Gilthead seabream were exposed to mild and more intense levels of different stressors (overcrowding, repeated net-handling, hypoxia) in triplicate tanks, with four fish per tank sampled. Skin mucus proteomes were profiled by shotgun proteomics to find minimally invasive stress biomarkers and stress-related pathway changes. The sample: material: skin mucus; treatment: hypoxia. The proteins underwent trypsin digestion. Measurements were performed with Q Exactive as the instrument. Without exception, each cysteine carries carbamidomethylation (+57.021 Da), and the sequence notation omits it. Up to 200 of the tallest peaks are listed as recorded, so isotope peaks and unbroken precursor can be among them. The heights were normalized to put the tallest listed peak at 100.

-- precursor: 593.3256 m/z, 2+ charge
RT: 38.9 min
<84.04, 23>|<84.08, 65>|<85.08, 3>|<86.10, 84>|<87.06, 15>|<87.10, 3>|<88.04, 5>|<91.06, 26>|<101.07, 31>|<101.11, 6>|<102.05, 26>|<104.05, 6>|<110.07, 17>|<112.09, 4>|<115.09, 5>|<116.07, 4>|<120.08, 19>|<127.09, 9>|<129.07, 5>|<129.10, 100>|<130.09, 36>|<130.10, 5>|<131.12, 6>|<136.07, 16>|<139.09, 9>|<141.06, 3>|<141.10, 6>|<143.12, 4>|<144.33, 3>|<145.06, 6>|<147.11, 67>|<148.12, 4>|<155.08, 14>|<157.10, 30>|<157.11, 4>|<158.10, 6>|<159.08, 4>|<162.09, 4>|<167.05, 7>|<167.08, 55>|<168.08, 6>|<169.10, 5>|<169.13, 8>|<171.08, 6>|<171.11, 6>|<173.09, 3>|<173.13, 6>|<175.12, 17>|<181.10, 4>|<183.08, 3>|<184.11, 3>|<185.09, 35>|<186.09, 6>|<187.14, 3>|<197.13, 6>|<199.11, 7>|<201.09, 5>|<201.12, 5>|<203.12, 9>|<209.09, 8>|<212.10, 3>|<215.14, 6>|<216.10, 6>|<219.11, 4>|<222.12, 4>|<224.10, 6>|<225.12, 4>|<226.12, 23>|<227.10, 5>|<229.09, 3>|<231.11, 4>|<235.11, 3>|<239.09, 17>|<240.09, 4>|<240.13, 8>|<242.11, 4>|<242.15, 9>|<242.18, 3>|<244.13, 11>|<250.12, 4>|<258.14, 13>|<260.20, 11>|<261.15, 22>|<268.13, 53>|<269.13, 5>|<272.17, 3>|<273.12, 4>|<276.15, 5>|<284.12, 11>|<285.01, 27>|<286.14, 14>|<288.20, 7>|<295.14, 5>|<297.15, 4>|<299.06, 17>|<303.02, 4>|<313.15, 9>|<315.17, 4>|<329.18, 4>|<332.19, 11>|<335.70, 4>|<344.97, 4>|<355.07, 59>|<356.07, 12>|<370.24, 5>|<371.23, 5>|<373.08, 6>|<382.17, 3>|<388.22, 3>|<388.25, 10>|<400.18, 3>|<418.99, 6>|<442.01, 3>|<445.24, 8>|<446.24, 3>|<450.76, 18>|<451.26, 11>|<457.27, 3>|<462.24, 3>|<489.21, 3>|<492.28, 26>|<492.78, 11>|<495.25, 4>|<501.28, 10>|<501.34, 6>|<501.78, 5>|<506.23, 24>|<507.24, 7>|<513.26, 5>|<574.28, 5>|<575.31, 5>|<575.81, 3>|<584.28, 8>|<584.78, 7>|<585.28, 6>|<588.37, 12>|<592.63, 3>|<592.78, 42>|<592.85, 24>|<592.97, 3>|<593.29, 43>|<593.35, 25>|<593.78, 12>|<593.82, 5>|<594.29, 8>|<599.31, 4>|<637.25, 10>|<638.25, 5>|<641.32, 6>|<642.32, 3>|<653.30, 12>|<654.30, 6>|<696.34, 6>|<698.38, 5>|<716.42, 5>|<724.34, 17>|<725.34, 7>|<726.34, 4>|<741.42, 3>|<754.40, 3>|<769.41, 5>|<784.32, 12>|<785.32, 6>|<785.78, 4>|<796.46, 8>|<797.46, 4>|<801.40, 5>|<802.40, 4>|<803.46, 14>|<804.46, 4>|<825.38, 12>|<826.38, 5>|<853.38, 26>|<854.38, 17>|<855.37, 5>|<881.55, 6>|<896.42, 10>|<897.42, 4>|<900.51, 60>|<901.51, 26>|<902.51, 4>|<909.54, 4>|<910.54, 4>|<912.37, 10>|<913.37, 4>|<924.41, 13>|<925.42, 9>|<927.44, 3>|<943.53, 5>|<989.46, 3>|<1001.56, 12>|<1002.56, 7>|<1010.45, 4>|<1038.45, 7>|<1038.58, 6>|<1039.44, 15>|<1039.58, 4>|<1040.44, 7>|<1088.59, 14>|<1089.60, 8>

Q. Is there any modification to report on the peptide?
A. Nope.

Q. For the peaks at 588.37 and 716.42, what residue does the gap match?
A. Subtraction gives 128.05, which matches the residue mass of glutamine (Q) (128.06).

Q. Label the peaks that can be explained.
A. y1-H2O at 129.10 | imm. L/I at 86.10 | y1 at 147.11 | imm. K-NH3 at 84.08 | y8 at 900.51 | b2-H2O at 167.08 | b3-H2O at 268.13 | y1-NH3 at 130.09 | b2 at 185.09 | imm. Q at 101.07 | a2 at 157.10 | y9-H2O++ at 492.28 | y8 isotope at 901.51 | imm. Q-NH3 at 84.04 | y8++ at 450.76 | y7 at 803.46 | b3 at 286.14 | y10 at 1088.59 | a3 at 258.14 | y5 at 588.37 | y9 at 1001.56 | y2 at 260.20 | y8++ isotope at 451.26 | y9-H2O++ isotope at 492.78 | y9++ at 501.28 | y3 at 388.25 | internal-PSQ at 313.15 | y10 isotope at 1089.60 | y9 isotope at 1002.56 | internal-PSQSLQ at 641.32 | imm. K at 101.11 | y4 at 501.34 | b2-H2O isotope at 168.08 | a2 isotope at 158.10 | y1-H2O isotope at 130.10 | b3-H2O isotope at 269.13 | internal-PSQ-H2O at 295.14 | y3-H2O at 370.24 | y9++ isotope at 501.78 | internal-PSQSL at 513.26 | y3-NH3 at 371.23 | y6 at 716.42 | y8 2nd isotope at 902.51 | y1 isotope at 148.12 | y7 isotope at 804.46 | internal-QSL at 329.18 | imm. K-NH3 isotope at 85.08 | internal-PSQSLQ isotope at 642.32 | imm. L/I isotope at 87.10 | internal-PSQS at 400.18 | y2-H2O at 242.18

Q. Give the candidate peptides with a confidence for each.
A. PSTPSQSLQLK
Confidence: 99%
Not ruled out: none

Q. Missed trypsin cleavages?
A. None present.

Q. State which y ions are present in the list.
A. y1, y2, y3, y4, y5, y6, y7, y8, y9 and y10.

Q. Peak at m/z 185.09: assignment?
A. m/z 185.09 is due to b2, that is, the first 2 residues (PS), charge 1+.

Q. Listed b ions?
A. b2 and b3.